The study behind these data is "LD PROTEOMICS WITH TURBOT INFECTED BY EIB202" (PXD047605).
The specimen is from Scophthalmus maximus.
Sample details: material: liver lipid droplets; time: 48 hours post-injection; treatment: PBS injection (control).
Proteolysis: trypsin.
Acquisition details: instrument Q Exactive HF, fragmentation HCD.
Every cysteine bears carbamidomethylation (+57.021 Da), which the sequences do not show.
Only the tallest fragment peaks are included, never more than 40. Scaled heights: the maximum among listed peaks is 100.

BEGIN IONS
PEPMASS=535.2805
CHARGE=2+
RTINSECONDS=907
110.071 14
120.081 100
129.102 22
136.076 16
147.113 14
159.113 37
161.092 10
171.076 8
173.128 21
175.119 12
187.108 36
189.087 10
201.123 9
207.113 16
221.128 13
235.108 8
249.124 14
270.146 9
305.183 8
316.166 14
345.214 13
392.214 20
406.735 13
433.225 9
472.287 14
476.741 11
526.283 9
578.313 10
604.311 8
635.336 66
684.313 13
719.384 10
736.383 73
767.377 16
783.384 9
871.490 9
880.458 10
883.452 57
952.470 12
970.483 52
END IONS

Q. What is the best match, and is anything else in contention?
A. VSFTGSVSTGK
Estimated confidence: almost certain, 99%

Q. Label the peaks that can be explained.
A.
m/z 120.081: Imm-F
m/z 129.102: y1-H2O+
m/z 147.113: y1+
m/z 159.113: a2+
m/z 161.092: int ST-CO
m/z 171.076: int ST-H2O
m/z 187.108: b2+
m/z 189.087: int ST
m/z 207.113: int SF-CO
m/z 221.128: int FT-CO
m/z 235.108: int SF
m/z 249.124: int FT
m/z 305.183: y3+
m/z 316.166: b3-H2O+
m/z 392.214: y4+
m/z 433.225: y9-H2O++
m/z 476.741: y10-H2O++
m/z 578.313: y6+
m/z 635.336: y7+
m/z 736.383: y8+
m/z 883.452: y9+
m/z 952.470: y10-H2O+
m/z 970.483: y10+

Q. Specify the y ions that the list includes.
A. y1, y3, y4, y6, y7, y8, y9 and y10.